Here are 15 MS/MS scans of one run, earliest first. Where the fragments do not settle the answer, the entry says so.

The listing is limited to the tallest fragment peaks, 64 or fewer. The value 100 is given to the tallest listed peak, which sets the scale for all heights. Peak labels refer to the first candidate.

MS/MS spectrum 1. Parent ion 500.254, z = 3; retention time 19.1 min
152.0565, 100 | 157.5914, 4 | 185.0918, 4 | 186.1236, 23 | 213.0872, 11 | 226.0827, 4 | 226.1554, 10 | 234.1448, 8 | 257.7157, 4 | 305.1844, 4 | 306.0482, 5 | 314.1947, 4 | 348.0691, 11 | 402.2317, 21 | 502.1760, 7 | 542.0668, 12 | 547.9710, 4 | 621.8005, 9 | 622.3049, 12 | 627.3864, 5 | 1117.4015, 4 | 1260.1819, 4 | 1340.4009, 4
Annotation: y2 +SK 234.14, y3 +A 305.18, y4 +P 402.23, y6 +PK 627.39, y6 2+ 314.19, y12 2+ 621.80, y12 2+ 13C 622.30
ID: AGKPDSSDNPKPASK
ID confidence: 0.90
Also possible: none close
Matched intensity: 23%

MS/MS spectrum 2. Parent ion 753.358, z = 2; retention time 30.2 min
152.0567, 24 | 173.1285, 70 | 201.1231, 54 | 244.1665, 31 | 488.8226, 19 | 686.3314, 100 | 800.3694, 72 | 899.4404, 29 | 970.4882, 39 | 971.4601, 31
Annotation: y2 +PK 244.17, y6 686.33, y7 +N 800.37, y8 +V 899.44, y9 +A 970.49, b2 +TV 201.12, b10-NH3 971.46, a2 173.13
ID: TVSTM(ox)AVNPAC(cam)NPK
ID confidence: 0.90
Also possible: none close
Matched intensity: 91%

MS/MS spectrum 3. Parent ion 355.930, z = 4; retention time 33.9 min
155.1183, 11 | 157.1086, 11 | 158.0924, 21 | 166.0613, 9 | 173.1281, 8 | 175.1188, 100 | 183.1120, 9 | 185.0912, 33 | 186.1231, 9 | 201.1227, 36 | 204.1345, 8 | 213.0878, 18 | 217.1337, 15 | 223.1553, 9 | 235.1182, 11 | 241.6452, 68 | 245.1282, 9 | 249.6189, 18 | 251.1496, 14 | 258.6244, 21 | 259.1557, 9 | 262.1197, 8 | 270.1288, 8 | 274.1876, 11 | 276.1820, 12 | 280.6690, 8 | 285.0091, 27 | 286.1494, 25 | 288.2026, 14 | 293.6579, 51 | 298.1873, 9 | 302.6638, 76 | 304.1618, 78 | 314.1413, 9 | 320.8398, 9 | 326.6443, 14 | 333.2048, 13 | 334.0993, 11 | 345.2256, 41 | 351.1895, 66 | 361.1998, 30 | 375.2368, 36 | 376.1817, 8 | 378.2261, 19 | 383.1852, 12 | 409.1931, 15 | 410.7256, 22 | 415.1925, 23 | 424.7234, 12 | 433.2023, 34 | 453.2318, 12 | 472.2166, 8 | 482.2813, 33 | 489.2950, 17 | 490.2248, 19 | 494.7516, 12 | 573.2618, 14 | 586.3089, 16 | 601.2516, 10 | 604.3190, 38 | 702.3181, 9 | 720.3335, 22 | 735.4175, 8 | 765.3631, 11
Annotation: none made
ID: unknown

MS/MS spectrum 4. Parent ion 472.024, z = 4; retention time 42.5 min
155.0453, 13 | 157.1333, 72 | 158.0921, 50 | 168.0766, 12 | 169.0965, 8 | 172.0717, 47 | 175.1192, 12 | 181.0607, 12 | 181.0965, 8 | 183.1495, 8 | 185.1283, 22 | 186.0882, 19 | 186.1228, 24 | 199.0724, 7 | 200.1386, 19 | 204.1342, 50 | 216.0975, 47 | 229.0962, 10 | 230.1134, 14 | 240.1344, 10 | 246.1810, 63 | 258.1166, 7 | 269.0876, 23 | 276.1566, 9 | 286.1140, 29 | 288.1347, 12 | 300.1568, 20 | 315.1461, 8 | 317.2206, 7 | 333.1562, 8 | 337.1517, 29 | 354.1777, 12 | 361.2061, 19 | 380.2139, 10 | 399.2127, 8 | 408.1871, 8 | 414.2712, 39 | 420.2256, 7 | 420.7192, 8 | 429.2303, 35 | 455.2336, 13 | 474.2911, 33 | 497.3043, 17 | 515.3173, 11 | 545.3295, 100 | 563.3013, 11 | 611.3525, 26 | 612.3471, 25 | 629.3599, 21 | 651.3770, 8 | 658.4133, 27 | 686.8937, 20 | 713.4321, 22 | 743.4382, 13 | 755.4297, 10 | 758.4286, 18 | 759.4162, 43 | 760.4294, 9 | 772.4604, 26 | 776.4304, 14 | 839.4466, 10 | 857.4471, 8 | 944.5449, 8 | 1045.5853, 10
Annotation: y2 +EK 276.16, y5 +SSI 563.30, y7 +PV 759.42, y7 2+ 380.21, y9 +GK 944.54, y10 +T 1045.59, y12 2+ +AK(cam) 651.38, y13 2+ +A 686.89, y14 2+ +I 743.44, b2 +AL 185.13, b12 2+ 612.35, a2 157.13
ID: ALSQIAAK(cam)TGKPVSSIEK
ID confidence: 0.70
Also possible: none close

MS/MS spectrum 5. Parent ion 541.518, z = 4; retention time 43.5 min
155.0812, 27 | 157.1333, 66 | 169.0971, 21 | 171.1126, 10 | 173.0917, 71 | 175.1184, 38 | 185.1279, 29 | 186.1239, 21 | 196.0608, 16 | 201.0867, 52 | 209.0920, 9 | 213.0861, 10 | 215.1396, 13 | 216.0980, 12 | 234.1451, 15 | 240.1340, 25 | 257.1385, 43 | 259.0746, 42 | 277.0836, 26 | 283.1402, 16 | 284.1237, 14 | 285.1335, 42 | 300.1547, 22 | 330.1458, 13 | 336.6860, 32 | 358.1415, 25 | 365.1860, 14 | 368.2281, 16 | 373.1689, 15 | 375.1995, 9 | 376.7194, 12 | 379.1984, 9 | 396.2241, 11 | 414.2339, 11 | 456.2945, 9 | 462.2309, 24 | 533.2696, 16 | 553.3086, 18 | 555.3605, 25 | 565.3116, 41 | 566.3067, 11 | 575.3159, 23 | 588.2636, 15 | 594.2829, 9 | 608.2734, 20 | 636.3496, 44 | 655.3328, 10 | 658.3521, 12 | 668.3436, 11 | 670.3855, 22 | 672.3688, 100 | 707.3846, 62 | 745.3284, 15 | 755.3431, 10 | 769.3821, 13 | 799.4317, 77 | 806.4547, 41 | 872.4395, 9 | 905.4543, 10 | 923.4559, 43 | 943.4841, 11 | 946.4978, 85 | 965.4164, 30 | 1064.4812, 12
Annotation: y2 +SK 234.15, y3 +M 365.19, y6 +GAD 608.27, y7 +H 745.33, y7 2+ 373.17, y9 +GY 965.42, y10 +V 1064.48, b2 +AE 201.09, y11-NH3 2+ 588.26, a2 173.09
ID: AEIAK(cam)SGSGIQVGYHGADMSK
ID confidence: 0.35
Also possible: none close

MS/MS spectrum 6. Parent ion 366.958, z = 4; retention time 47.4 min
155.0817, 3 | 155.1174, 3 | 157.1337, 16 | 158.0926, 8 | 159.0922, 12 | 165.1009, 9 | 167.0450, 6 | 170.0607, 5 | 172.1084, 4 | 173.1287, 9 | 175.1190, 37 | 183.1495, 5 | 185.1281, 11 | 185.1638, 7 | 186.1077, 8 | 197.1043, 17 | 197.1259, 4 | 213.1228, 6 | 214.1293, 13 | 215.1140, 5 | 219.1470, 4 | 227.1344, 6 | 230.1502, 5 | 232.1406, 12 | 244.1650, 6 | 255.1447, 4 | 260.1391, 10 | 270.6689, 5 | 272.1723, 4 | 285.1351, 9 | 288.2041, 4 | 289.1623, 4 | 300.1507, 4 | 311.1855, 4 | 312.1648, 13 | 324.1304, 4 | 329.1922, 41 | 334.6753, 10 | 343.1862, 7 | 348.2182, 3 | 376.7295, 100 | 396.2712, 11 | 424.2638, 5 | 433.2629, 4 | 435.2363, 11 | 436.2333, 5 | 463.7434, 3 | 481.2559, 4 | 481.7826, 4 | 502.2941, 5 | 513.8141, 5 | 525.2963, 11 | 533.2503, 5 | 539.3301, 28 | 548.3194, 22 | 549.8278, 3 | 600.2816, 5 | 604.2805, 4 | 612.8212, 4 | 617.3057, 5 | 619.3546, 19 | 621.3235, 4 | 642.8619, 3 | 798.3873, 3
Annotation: y1 +R 175.12, y2 +G 232.14, y3 +P 329.19, y3 2+ 165.10, y5 +PL 539.33, y6 2+ +R 348.22, y7 2+ +G 376.73, y10 2+ +D(-h2o)SI 525.30, b2 +KT 230.15, b5 +WD(-h2o)S 600.28, b8 2+ +IGR 463.74, y1-NH3 158.09, y2-H2O 214.13, y2-NH3 215.11, y3-H2O 311.19, y3-NH3 312.16, y4-H2O 424.26, b2-NH3 213.12, internal-PG 155.08, Imm-W 159.09
ID: KTWD(-h2o)SIGRPLPGR
ID confidence: 0.45
Also possible: KTWDS(-h2o)IGRPLPGR (confidence 0.40)
Too few site-determining ions to place the modification firmly.

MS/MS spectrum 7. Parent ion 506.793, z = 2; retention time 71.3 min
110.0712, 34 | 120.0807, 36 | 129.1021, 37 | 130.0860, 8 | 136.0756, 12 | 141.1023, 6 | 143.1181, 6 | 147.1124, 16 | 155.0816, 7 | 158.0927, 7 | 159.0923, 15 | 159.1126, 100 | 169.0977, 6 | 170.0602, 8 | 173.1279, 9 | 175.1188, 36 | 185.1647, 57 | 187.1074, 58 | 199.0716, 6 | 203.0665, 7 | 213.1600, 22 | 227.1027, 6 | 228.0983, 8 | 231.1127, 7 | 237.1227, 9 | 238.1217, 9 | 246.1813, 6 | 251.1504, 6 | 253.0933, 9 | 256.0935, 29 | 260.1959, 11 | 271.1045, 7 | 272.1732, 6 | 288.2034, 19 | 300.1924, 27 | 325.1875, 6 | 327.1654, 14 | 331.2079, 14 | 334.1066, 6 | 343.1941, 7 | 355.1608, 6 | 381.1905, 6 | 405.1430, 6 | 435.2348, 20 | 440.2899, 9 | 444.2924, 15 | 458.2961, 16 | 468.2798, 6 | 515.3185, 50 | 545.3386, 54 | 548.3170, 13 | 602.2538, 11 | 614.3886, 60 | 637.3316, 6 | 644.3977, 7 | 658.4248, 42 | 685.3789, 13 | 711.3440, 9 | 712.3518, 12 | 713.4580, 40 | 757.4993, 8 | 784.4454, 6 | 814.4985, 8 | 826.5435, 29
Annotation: y1 +R 175.12, y3 +GV 331.21, y4 +L 444.29, y5 +T 545.34, y6 +I 658.42, y7 +V 757.50, b2 +DT(-h2o) 199.07, b3 +G 256.09, b4 +V 355.16, y1-NH3 158.09, a3 228.10, a4 327.17
ID: DT(-h2o)GVITLGVR
ID confidence: 0.55
Also possible: D(-h2o)TGVITLGVR (confidence 0.35)
Too few site-determining ions to place the modification firmly.

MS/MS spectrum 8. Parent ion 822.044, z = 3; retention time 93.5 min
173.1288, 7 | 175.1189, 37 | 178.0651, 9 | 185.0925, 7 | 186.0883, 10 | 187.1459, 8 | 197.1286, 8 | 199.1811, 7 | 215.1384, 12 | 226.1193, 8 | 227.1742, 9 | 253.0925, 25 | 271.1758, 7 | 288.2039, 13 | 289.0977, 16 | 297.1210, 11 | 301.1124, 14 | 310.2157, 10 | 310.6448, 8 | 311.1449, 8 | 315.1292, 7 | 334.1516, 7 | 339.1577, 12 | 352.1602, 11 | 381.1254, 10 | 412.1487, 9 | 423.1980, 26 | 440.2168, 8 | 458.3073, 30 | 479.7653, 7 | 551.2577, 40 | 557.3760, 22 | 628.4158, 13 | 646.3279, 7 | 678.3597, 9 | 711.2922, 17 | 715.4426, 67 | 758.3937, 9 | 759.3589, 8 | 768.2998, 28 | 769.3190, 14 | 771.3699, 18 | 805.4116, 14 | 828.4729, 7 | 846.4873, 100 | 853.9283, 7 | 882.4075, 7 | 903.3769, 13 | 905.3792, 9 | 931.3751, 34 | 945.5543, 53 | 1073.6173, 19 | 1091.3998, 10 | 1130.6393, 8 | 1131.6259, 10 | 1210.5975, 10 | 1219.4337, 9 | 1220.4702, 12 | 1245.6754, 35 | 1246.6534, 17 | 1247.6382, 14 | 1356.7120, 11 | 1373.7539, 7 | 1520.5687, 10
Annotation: y1 +R 175.12, y2 +L 288.20, y4 +GL 458.31, y5 +V 557.38, y6 +A 628.42, y7 +S 715.44, y8 +M 846.49, y9 +V 945.55, y10 +Q 1073.62, y11 +G 1130.64, y12 +N(deam) 1245.68, b2 +HD 253.09, b3 +V 352.16, b4 +A 423.20, b5 +Q 551.26, b6 +C(cam) 711.29, b7 +G 768.30, b8 +Y 931.38, b9 +C(cam) 1091.40, y2-NH3 271.18, y8-H2O 828.47, y13-NH3 1356.71, y13-H2O 2+ 678.36, b3-H2O 334.15, a8 903.38, internal-GQ 186.09, internal-LL-CO 199.18, internal-LL 227.17, internal-QC(cam) 289.10, internal-QN(deam)G 301.11, internal-C(cam)GY 381.13
ID: HDVAQC(cam)GYC(cam)QN(deam)GQVMSAVGLLR
ID confidence: 0.90
Also possible: none close
Matched intensity: 69%

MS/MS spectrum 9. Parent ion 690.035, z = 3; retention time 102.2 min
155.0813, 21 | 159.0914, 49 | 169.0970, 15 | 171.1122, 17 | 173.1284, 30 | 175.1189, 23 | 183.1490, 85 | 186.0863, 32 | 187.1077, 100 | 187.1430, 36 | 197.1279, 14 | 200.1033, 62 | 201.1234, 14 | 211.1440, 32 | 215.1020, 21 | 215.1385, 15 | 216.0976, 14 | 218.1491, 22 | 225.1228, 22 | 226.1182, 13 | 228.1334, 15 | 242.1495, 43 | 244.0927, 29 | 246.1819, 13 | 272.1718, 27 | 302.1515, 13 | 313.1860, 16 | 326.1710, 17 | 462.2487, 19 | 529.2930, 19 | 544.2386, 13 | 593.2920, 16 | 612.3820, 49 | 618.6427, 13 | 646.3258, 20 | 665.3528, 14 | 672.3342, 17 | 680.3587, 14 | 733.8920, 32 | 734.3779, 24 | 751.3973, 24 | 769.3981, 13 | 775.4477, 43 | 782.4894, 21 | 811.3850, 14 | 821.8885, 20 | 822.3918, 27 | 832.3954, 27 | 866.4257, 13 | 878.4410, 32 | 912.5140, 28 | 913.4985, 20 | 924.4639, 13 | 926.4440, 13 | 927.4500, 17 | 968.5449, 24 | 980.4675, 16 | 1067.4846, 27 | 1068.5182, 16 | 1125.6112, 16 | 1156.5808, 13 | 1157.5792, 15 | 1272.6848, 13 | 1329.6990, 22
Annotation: y1 +R 175.12, y2 +P 272.17, y6 612.38, y7 +Y 775.45, y8 +H 912.51, y10 +NV 1125.61, y11 +F 1272.68, y12 +G 1329.70, y12 2+ 665.35, y13 2+ +H 733.89, y14 2+ +A 769.40, y16 2+ +AF 878.44, b3 +GAA 200.10, b4 +L 313.19, b12 1156.58, internal-GAV 228.13, b12 13C 1157.58
ID: GAALAFAHGFNVHYGAVIPR
ID confidence: 0.99
Also possible: none close
Matched intensity: 28%

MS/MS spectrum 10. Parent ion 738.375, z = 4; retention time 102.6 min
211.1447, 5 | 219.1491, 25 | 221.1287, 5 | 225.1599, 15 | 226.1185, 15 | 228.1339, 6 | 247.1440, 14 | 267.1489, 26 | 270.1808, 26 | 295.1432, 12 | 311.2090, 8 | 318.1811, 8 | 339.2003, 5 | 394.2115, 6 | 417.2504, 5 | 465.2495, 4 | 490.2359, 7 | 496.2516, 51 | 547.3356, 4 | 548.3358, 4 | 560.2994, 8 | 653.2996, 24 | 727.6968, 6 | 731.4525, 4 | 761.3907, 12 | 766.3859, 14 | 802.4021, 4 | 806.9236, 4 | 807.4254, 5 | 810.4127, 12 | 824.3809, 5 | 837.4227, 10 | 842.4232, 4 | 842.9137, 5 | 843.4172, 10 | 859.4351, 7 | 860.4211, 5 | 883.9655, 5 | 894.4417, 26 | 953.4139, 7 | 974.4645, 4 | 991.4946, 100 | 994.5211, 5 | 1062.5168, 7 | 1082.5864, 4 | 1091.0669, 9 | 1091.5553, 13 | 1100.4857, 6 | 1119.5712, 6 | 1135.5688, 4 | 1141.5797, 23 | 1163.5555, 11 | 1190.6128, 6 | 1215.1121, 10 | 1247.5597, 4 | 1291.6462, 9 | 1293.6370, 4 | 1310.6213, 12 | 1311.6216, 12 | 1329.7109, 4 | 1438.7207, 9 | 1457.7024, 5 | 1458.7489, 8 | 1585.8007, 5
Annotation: y4 490.24, y5 +Y 653.30, y6 +I 766.39, y8 +GA 894.44, y9 +P 991.49, y9 2+ 496.25, y10 2+ +K 560.30, y12 +PL 1329.71, y15 2+ +PGE 806.92, b3 +VAV 270.18, b4 +F 417.25, b8 837.42, y9-NH3 974.46, internal-PL 211.14, internal-VF-CO 219.15, internal-PGA 226.12, internal-VF 247.14, internal-FF-CO 267.15, internal-FF 295.14, internal-AVF 318.18, internal-PGAI 339.20, internal-VFF 394.21, internal-AVFF 465.25, y15 2+ 13C 807.43
ID: VAVFFTGDELAM(cam)PGEPLKPGAIYNSNR
ID confidence: 0.15
Also possible: VAVFFTGDE(cam)LAMPGEPLKPGAIYNSNR (confidence 0.05); VAVFFTGD(cam)ELAMPGEPLKPGAIYNSNR (confidence 0.05)
Too few site-determining ions to place the modification firmly.

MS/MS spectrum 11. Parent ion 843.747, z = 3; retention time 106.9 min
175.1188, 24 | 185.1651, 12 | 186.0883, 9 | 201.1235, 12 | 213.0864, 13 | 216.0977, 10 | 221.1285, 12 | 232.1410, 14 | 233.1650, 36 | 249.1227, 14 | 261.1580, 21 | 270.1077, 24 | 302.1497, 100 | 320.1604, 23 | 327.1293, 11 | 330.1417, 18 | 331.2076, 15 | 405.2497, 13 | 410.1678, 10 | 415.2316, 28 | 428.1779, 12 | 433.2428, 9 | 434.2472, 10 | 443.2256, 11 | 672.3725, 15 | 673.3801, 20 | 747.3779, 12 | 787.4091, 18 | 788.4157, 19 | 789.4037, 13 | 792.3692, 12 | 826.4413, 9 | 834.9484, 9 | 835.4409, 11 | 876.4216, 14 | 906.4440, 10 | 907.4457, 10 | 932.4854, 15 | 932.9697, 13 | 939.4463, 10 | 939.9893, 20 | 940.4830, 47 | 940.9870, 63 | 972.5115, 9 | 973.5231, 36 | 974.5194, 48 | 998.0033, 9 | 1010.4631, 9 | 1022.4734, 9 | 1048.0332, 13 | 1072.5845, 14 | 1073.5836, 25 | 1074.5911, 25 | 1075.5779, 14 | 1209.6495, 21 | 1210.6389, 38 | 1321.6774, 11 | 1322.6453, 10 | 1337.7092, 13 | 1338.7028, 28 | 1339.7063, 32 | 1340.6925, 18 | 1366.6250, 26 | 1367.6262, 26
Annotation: y1 +R 175.12, y7 792.37, y12 1366.63, b3 +NSQ 330.14, b4 +L 443.23, a3 302.15, a4 415.23, y12 13C 1367.63
ID: NSQLIIIDHQ(deam)PQMAFGVQSMDR
ID confidence: 0.35
Also possible: NSQLIIIDHQPQ(deam)MAFGVQSMDR (confidence 0.15); NSQLIIIDHQPQMAFGVQSMDR at M+1 (confidence 0.10)
Either deamidation, or the instrument picked a heavier isotope.

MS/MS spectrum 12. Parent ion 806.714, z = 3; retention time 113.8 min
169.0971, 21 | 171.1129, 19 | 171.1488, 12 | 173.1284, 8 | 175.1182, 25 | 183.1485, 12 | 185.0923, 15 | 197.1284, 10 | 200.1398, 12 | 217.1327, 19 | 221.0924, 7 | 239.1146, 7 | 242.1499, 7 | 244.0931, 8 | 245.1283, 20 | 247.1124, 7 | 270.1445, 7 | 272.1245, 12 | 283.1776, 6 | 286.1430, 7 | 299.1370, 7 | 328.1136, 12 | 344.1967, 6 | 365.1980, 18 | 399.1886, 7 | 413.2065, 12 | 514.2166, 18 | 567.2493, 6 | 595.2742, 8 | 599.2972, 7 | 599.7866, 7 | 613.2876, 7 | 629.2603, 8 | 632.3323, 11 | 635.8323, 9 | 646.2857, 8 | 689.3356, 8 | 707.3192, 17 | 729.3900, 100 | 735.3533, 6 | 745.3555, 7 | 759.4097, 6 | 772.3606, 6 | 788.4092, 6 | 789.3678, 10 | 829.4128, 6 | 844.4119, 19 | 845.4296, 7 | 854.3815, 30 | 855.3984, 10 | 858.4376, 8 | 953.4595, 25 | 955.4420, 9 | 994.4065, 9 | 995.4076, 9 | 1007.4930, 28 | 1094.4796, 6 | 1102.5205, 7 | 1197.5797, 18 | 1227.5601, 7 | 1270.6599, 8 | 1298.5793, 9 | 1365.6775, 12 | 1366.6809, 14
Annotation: y1 +R 175.12, y5 632.33, y6 +P 729.39, y6 2+ 365.20, y7 +D 844.41, y8 +Y 1007.49, y10 +GY 1227.56, y11 +A 1298.58, y12 2+ +D 707.32, b6 646.29, b7 +V 745.36, b8 +L 858.44, b6-NH3 629.26, b10-H2O 1102.52, a2 171.15, internal-DAG 244.09
ID: VVDNAM(ox)VLFDAGYYDPSQIER
ID confidence: 0.99
Also possible: none close
Matched intensity: 36%

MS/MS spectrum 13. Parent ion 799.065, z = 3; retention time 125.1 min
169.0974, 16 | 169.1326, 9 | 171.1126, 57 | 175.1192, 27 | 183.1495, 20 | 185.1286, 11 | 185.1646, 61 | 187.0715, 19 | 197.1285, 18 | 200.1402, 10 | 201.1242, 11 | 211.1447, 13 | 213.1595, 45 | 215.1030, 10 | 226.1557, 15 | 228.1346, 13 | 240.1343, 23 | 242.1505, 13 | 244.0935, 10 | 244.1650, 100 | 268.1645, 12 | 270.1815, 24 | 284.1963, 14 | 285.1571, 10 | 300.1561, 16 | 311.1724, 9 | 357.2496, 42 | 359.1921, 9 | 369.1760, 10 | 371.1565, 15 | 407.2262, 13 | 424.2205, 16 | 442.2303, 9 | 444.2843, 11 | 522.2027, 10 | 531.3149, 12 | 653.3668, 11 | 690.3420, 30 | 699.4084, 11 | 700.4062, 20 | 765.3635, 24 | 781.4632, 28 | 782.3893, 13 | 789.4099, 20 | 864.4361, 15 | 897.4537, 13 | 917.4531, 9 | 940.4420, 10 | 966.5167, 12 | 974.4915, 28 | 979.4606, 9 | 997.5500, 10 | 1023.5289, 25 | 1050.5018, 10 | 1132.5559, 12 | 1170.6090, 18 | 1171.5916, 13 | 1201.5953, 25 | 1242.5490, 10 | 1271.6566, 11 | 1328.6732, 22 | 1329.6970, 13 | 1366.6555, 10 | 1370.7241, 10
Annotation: y1 +R 175.12, y6 690.34, y7 +V 789.41, y9 +GQ 974.49, y11 +SA 1132.56, y13 +AY 1366.66, b2 +DA 187.07, b3 +L 300.16, b4-H2O 369.18
ID: DALSLTDQAIAYSAGQVSEEAVR at M+1
ID confidence: 0.90
Also possible: none close
Matched intensity: 15%

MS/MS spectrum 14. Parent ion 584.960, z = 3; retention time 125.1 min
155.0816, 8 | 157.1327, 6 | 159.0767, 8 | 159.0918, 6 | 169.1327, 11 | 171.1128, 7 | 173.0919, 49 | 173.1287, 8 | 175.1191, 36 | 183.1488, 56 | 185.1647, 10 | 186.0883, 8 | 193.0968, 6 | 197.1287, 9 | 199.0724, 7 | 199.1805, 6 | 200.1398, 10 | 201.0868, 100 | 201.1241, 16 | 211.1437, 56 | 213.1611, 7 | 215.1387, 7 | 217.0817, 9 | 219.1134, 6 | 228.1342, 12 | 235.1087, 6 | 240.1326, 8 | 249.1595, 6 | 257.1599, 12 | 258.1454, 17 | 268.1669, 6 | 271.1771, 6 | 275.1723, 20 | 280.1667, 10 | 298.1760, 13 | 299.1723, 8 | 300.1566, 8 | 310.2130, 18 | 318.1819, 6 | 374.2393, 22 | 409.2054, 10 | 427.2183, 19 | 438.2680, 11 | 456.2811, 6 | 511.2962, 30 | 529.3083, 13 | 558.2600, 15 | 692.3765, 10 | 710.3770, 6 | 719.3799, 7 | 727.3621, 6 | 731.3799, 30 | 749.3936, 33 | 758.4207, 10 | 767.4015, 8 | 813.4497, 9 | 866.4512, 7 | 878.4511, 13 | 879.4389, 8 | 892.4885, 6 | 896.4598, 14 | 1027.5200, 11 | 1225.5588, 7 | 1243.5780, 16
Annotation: none made
ID: unknown

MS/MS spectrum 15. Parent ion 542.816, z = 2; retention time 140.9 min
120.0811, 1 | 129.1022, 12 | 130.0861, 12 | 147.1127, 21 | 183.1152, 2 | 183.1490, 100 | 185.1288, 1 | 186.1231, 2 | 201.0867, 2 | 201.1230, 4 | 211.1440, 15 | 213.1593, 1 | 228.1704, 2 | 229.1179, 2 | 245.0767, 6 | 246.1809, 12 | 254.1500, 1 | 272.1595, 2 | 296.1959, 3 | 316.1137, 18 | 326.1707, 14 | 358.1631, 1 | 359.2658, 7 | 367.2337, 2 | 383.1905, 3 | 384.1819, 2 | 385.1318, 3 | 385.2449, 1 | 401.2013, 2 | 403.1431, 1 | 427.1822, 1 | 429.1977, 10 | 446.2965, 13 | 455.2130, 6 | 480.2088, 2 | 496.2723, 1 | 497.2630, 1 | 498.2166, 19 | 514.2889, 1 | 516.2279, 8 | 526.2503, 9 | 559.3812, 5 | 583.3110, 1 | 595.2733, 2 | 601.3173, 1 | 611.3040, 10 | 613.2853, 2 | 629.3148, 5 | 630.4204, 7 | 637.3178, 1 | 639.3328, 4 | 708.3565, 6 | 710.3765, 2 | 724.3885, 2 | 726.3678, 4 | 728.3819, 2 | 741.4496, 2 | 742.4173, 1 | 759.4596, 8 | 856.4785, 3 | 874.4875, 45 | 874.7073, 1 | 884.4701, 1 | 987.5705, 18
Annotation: y1 +K 147.11, y2 +V 246.18, y3 +L 359.27, y4 +S 446.30, y5 +L 559.38, y6 +A 630.42, y7 +E 759.46, y8 +D 874.49, y9 +I 987.57, b2 +PI 211.14, b3 +D 326.17, b4 +E 455.21, b5 +A 526.25, b6 +L 639.33, b7 +S 726.37, y1-H2O 129.10, y1-NH3 130.09, y2-H2O 228.17, y7-H2O 741.45, y8-H2O 856.48, b7-H2O 708.36, a2 183.15, internal-AL 185.13, internal-EA 201.09, internal-LS 201.12, internal-LV 213.16, internal-ID 229.12, internal-DE 245.08, internal-ALS-H2O 254.15, internal-ALS 272.16, internal-DEA 316.11, internal-IDE 358.16, internal-ALSL 385.24, internal-EALS 401.20, internal-IDEA 429.20
ID: PIDEALSLVK
ID confidence: 0.99
Also possible: none close
Matched intensity: 82%

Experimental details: Sampled organism(s): Cupriavidus metallidurans CH34. Sample conditions: medium: Tris-buffered mineral salt medium with sodium gluconate. Protein cleavage by trypsin. MS2 spectra: HCD, acquired on Orbitrap Exploris 480.